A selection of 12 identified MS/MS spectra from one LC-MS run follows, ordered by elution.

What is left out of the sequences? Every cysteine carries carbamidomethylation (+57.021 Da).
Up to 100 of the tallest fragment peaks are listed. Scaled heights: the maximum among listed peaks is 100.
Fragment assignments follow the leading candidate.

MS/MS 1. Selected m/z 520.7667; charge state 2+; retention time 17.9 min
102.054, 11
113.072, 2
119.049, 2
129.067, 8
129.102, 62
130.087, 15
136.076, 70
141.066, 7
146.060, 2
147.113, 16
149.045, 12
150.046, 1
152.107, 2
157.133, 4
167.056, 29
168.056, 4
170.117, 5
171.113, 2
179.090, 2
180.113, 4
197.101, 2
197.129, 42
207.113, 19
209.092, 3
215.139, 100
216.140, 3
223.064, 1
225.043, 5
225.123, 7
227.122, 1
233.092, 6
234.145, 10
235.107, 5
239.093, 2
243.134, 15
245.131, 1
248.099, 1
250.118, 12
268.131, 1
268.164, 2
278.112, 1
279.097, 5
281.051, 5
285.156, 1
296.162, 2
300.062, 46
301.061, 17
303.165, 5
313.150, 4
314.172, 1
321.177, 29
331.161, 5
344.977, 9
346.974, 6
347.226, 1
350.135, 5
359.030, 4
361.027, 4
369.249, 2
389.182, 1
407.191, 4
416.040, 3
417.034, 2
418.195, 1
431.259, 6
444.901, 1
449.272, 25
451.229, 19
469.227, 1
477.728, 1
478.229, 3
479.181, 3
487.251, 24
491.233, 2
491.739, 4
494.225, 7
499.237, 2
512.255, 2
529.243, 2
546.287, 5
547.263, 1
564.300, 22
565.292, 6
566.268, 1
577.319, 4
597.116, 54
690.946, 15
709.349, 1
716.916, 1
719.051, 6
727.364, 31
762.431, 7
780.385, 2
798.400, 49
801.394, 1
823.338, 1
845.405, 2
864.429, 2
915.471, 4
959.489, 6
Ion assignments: y(1) +K at 147.113; y(2) +S at 234.145; y(3) +S at 321.177; y(4) +K at 449.272; y(5) +D at 564.300; y(6) +Y at 727.364; y(7) +A at 798.400; b(2) +EL at 243.134; b(3) +A at 314.172; y(1)-H2O at 129.102; y(1)-NH3 at 130.087; y(3)-H2O at 303.165; y(4)-H2O at 431.259; y(5)-H2O at 546.287; y(6)-H2O at 709.349; y(7)-H2O at 780.385; b(2)-H2O at 225.123; b(3)-H2O at 296.162; a(1) at 102.054; a(2) at 215.139; parent-NH3++ at 512.255; internal AY-CO at 207.113; internal AY at 235.107; internal YD at 279.097; internal DKS-H2O at 313.150; internal DKS at 331.161; internal AYD at 350.135; internal YDK at 407.191; internal DKSS at 418.195; internal AYDK at 478.229; internal YDKS at 494.225; imm. Y at 136.076
Best candidate: ELAYDKSSK
Probability: 99%
Other possibilities: -

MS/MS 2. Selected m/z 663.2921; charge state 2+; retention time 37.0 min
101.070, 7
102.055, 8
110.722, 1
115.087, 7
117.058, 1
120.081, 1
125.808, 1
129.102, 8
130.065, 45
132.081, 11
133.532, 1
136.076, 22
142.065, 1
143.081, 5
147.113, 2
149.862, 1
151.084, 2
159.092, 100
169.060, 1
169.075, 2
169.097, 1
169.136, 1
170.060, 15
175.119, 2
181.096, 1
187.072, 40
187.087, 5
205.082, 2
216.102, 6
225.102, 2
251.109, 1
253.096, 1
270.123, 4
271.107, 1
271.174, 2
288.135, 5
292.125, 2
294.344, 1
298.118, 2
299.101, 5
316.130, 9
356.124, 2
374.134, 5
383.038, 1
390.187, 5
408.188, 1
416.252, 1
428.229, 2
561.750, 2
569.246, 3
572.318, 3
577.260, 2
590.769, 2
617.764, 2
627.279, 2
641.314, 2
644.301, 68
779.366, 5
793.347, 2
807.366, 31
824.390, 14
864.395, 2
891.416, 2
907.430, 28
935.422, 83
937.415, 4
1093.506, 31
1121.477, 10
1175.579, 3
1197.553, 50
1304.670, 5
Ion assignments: y(2) +EG at 205.082; b(2) +AA at 143.081; b(4) +ER at 428.229; b(6) +TD at 644.301; b(7) +Y at 807.366; b(8) +Q at 935.422; y(2)-H2O at 187.072; b(6)-NH3 at 627.279; a(2) at 115.087; a(7) at 779.366; a(8) at 907.430; internal WE-CO at 288.135; internal WE-H2O at 298.118; internal WE at 316.130; imm. Q at 101.070; imm. E at 102.055; imm. Y at 136.076; imm. W at 159.092
Best candidate: AAERTDYQWEG
Probability: 99%
Other possibilities: -

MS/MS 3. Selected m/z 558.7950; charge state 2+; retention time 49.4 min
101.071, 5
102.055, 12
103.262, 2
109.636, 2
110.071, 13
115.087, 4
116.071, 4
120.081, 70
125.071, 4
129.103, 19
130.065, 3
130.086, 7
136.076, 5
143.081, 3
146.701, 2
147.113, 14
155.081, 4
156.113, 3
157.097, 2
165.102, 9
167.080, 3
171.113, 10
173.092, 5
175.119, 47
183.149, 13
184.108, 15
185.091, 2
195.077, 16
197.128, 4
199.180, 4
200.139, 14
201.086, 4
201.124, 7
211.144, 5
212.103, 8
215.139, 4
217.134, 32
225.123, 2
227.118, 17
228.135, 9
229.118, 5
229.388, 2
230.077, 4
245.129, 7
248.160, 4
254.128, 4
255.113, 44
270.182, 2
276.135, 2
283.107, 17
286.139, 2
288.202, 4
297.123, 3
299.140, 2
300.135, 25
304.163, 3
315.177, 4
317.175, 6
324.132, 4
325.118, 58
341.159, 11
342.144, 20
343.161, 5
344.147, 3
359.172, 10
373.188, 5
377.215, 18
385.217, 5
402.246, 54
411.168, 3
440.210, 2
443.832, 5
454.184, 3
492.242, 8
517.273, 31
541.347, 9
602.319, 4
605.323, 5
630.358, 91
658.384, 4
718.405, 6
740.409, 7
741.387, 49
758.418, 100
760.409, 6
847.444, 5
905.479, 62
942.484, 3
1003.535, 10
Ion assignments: y(1) +R at 175.119; y(2) +I at 288.202; y(3) +N at 402.246; y(4) +D at 517.273; y(5) +L at 630.358; y(6) +Q at 758.418; y(7) +F at 905.479; b(2) +NP at 212.103; b(3) +F at 359.172; y(3)-NH3 at 385.217; y(6)-H2O at 740.409; y(6)-NH3 at 741.387; b(2)-NH3 at 195.077; b(3)-H2O at 341.159; b(3)-NH3 at 342.144; a(2) at 184.108; internal NI-CO at 200.139; internal LD-CO at 201.124; internal PF-CO at 217.134; internal NI at 228.135; internal LD at 229.118; internal DN at 230.077; internal PF at 245.129; internal FQ at 276.135; internal LDN at 343.161; internal PFQ at 373.188; imm. Q at 101.071; imm. F at 120.081
Best candidate: NPFQLDNIR
Probability: 99%
Other possibilities: -

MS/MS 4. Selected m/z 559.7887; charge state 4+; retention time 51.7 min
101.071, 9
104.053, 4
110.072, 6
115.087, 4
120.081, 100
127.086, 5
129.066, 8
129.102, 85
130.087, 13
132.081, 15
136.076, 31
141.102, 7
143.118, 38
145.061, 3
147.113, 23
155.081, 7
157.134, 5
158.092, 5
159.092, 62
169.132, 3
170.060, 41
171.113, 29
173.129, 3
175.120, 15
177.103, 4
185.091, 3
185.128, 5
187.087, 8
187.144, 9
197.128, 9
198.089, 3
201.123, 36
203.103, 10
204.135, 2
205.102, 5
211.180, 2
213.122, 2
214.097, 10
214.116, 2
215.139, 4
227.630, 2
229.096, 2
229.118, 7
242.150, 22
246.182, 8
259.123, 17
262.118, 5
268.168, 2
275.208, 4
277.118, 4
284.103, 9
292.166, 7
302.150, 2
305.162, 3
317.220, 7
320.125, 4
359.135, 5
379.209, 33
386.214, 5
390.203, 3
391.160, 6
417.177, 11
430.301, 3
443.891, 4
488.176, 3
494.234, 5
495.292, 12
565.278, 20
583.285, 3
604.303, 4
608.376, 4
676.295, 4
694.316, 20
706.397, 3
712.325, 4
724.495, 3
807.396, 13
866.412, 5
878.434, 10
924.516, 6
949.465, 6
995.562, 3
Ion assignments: y(1) +K at 147.113; y(2) +K at 275.208; y(4) +GY at 495.292; y(5) +L at 608.376; y(9) at 924.516; y(10) +A at 995.562; b(2) +SG at 145.061; b(5) +YKF at 583.285; b(6) +E at 712.325; b(8) +PG at 866.412; y(1)-H2O at 129.102; y(1)-NH3 at 130.087; b(5)-H2O at 565.278; b(6)-H2O at 694.316; internal IAG at 242.150; internal PGF at 302.150; internal GFD at 320.125; internal PGFD at 417.177; imm. F at 120.081; imm. Y at 136.076
Best candidate: SGYKFEPGFDIAGGTTLGYKK
Probability: 99%
Other possibilities: -

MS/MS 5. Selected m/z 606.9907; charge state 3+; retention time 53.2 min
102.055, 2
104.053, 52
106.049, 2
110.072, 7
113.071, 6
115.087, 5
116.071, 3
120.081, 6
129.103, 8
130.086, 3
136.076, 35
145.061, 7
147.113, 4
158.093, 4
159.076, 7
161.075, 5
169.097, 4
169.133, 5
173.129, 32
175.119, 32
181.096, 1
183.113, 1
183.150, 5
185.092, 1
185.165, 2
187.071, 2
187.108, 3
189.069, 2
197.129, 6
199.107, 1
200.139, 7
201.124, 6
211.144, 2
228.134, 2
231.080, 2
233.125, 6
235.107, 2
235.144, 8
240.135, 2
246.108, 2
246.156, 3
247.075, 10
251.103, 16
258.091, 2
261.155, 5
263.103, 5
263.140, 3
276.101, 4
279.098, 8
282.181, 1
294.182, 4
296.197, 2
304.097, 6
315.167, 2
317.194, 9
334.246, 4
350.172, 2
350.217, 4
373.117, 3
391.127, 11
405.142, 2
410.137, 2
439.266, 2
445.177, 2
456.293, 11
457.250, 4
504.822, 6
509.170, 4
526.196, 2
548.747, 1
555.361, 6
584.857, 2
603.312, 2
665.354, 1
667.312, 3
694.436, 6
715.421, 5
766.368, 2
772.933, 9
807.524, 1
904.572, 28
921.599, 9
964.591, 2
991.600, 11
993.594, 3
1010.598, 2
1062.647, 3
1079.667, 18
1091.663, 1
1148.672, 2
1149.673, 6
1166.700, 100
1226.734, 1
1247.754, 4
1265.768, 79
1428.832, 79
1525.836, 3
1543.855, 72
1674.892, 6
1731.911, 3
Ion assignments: y(1) +R at 175.119; y(2) +A at 246.156; y(4) +PI at 456.293; y(5) +V at 555.361; y(8) +PLR at 921.599; y(9)++ +S at 504.822; y(10) +A at 1079.667; y(11) +S at 1166.700; y(12) +V at 1265.768; y(13) +Y at 1428.832; y(14) +D at 1543.855; y(15) +M at 1674.892; y(16) +G at 1731.911; b(2) +SG at 145.061; b(3) +M at 276.101; b(4) +D at 391.127; y(1)-NH3 at 158.093; y(4)-NH3 at 439.266; y(6)-NH3 at 694.436; y(7)-NH3 at 807.524; y(8)-NH3 at 904.572; y(9)-NH3 at 991.600; y(10)-NH3 at 1062.647; y(11)-NH3 at 1149.673; y(12)-H2O at 1247.754; y(14)-H2O at 1525.836; b(3)-H2O at 258.091; b(4)-H2O at 373.117; internal SA at 159.076; internal GM-CO at 161.075; internal VS-H2O at 169.097; internal VP-CO at 169.133; internal PL-CO at 183.150; internal SP at 185.092; internal VS at 187.108; internal GM at 189.069; internal VP at 197.129; internal PL at 211.144; internal YV-CO at 235.144; internal SAS at 246.108; internal MD at 247.075; internal DY-CO at 251.103; internal YV at 263.140; internal DY at 279.098; internal PIA at 282.181; internal GMD at 304.097; internal YVS at 350.172; internal MDY at 410.137; imm. M at 104.053; imm. Y at 136.076
Best candidate: SGMDYVSASPLRVPIAR
Probability: 95%
Other possibilities: -

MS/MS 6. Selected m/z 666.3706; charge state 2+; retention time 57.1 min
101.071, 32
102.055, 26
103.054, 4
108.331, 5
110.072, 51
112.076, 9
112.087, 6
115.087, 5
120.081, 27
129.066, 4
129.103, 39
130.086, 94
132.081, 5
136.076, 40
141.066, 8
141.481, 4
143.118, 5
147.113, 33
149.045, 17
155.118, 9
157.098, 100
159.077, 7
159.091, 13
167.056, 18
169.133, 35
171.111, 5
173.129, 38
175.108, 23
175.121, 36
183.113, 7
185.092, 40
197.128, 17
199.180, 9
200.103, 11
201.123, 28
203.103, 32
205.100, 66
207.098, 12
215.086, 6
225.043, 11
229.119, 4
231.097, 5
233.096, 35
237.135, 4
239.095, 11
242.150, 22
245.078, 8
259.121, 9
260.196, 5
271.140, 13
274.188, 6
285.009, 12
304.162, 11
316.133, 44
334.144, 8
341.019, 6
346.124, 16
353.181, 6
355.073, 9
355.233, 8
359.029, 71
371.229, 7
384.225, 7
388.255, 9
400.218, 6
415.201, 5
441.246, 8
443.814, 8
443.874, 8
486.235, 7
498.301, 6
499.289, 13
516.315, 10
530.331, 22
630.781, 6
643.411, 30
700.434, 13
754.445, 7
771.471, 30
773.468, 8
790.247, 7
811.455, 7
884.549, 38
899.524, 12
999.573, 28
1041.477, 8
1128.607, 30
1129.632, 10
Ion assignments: y(1) +K at 147.113; y(2) +I at 260.196; y(3) +Q at 388.255; y(4) +Q at 516.315; y(6) +AL at 700.434; y(8) +AQ at 899.524; b(2) +TM at 233.096; b(3) +T at 334.144; y(1)-H2O at 129.103; y(1)-NH3 at 130.086; y(3)-NH3 at 371.229; y(4)-H2O at 498.301; y(4)-NH3 at 499.289; b(2)-H2O at 215.086; b(3)-H2O at 316.133; b(4)-H2O at 415.201; b(5)-H2O at 486.235; a(2) at 205.100; internal AQA at 271.140; internal AQAL at 384.225; internal TVAQ at 400.218; internal QALQ at 441.246; imm. Q at 101.071
Best candidate: TMTVAQALQQIK
Probability: 99%
Other possibilities: -

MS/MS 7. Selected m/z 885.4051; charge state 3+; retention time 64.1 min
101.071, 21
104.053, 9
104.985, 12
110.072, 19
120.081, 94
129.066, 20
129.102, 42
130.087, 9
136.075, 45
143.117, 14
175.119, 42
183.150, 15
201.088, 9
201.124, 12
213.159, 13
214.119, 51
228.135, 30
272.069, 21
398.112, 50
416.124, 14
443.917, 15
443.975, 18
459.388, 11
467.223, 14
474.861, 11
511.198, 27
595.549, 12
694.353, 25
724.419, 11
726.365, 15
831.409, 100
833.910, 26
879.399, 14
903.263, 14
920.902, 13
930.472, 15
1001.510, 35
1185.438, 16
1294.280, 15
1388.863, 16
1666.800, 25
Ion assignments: y(1) +R at 175.119; y(3) +YE at 467.223; y(5) +NL at 694.353; y(6) +H at 831.409; y(7) +V at 930.472; y(8) +A at 1001.510; b(2)-NH3 at 272.069; b(4)-NH3 at 416.124; b(7)-H2O at 726.365; a(1) at 101.071; parent-H2O+++ at 879.399; internal SL at 201.124; internal LV at 213.159; internal NL at 228.135; imm. M at 104.053; imm. H at 110.072; imm. F at 120.081; imm. Y at 136.075
Best candidate: QCGSLVVAFSDDDMQAVHNLYER
Probability: 90%
Other possibilities: -

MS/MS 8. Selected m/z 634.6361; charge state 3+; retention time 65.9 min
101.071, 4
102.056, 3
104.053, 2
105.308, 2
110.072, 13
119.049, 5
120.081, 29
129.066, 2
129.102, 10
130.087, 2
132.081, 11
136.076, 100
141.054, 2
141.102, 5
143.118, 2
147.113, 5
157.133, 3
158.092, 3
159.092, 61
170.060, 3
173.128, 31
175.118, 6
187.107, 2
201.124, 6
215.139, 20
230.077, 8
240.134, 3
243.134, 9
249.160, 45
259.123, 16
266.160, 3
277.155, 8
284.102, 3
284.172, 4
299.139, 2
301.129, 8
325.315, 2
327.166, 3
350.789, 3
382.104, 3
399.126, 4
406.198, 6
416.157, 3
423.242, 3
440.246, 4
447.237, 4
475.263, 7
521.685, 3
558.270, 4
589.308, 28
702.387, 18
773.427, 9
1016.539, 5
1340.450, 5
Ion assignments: y(1) +K at 147.113; y(2) +H at 284.172; y(3) +Y at 447.237; b(2) +YI at 277.155; b(3) +E at 406.198; y(1)-H2O at 129.102; y(1)-NH3 at 130.087; y(2)-H2O at 266.160; y(4)-NH3 at 558.270; a(2) at 249.160; internal IE-CO at 215.139; internal ND at 230.077; internal IE at 243.134; internal WN at 301.129; internal WND at 416.157; imm. Q at 101.071; imm. E at 102.056; imm. M at 104.053; imm. H at 110.072; imm. F at 120.081; imm. Y at 136.076; imm. W at 159.092
Best candidate: YIEIWNDVFM[Oxidation]QYHK
Probability: 90%
Other possibilities: -

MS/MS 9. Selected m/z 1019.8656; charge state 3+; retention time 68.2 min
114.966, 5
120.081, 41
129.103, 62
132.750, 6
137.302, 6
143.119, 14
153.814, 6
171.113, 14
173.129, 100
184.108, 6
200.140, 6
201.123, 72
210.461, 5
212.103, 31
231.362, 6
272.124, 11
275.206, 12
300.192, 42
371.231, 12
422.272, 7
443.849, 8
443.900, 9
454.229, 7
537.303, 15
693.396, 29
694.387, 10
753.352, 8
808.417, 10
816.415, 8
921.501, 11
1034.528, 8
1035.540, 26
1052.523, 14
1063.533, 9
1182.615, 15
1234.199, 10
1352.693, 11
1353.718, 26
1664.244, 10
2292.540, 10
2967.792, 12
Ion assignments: y(2) +KK at 275.206; y(3) +F at 422.272; y(4) +D at 537.303; y(6) +GV at 693.396; y(7) +D at 808.417; y(8) +I at 921.501; y(9) +N at 1035.540; y(10) +F at 1182.615; b(2) +SI at 201.123; b(3) +V at 300.192; b(4) +A at 371.231; b(10) at 1052.523; y(1)-H2O at 129.103; a(2) at 173.129; internal VA-CO at 143.119; internal VA at 171.113; internal PN-CO at 184.108; internal PN at 212.103; internal DGV at 272.124; internal PNLE at 454.229; imm. F at 120.081
Best candidate: SIVASDKYSTPNLESLGLFNIDGVDFKK
Probability: 90%
Other possibilities: -

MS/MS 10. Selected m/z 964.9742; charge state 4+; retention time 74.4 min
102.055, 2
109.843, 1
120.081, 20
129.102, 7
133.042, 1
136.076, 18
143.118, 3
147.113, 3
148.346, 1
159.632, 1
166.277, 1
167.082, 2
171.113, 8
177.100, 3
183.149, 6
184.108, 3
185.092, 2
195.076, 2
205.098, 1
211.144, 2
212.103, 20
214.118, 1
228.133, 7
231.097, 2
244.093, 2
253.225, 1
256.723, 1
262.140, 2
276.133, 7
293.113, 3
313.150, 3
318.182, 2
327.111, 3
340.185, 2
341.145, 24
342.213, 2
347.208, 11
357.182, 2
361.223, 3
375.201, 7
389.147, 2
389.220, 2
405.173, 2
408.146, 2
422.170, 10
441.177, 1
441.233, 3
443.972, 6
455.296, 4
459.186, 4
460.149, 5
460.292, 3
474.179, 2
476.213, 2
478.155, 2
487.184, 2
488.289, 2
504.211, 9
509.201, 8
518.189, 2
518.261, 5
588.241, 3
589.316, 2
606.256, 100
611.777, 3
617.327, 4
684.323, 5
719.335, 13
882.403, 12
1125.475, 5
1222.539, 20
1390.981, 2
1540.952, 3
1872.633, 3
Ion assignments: y(1) +K at 147.113; y(2) +D at 262.140; y(3) +C at 422.170; y(4) +S at 509.201; y(5) +P at 606.256; y(6) +I at 719.335; y(7) +Y at 882.403; y(9) +NE at 1125.475; y(10) +P at 1222.539; y(10)++ at 611.777; b(2) +VA at 171.113; b(3) +G at 228.133; b(4) +F at 375.201; b(5) +I at 488.289; b(6) +E at 617.327; y(1)-H2O at 129.102; y(5)-H2O at 588.241; a(2) at 143.118; a(4) at 347.208; a(5) at 460.292; internal PS-H2O at 167.082; internal GF-CO at 177.100; internal PI-CO at 183.149; internal PN-CO at 184.108; internal PS at 185.092; internal GF at 205.098; internal PI at 211.144; internal PN at 212.103; internal GGV at 214.118; internal TE at 231.097; internal QD at 244.093; internal AGF at 276.133; internal YE at 293.113; internal GFI at 318.182; internal IEP at 340.185; internal PNE at 341.145; internal KGGV at 342.213; internal AGFI at 389.220; internal EPIT at 441.233; internal PSCD at 460.149; internal TEQD at 474.179; internal FVDN at 476.213; internal PNEY at 504.211; internal PITEQD at 684.323; imm. E at 102.055; imm. F at 120.081; imm. C(cam) at 133.042; imm. Y at 136.076
Best candidate: VAGFIEPITEQDYEFVDNIKGGVIPNEYIPSCDK
Probability: 90%
Other possibilities: -

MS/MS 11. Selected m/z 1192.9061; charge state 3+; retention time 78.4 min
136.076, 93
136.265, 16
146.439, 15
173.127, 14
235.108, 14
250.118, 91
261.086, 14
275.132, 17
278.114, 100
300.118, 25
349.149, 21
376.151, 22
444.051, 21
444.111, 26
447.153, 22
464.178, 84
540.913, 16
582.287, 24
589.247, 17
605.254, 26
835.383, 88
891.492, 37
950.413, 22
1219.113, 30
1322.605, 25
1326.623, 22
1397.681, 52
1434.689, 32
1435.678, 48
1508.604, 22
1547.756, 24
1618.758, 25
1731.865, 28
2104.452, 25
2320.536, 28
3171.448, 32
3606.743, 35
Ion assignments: y(7) at 835.383; y(8) +D at 950.413; y(12) at 1434.689; y(13) +I at 1547.756; y(15) +LA at 1731.865; b(2) +NY at 278.114; b(3) +A at 349.149; b(4) +D at 464.178; b(26)++ at 1435.678; b(2)-NH3 at 261.086; b(4)-NH3 at 447.153; a(2) at 250.118; internal YA at 235.108; internal DPS at 300.118; internal PSDYAA at 605.254; imm. Y at 136.076
Best candidate: NYADVYTVTDPSDYAAVLAILQKDDQAQMAMR
Probability: 90%
Other possibilities: -

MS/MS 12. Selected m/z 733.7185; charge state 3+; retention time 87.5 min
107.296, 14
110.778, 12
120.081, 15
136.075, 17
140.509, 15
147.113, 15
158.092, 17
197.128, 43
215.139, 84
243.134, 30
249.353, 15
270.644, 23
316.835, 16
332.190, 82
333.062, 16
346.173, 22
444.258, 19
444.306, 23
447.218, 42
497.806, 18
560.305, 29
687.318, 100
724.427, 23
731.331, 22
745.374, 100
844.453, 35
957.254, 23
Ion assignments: y(1) +K at 147.113; y(3) +GQ at 332.190; y(4) +D at 447.218; y(5) +I at 560.305; y(7) +NA at 745.374; y(8) +V at 844.453; b(2) +EL at 243.134; a(2) at 215.139; internal PFT at 346.173; internal PFTPPM[Oxidation] at 687.318; imm. F at 120.081
Best candidate: ELPFTPPM[Oxidation]LAELVNAIDGQK
Probability: 90%
Other possibilities: -

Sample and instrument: The sample: material: cell pellet. The protease here was trypsin. Note that the instrument was Q Exactive.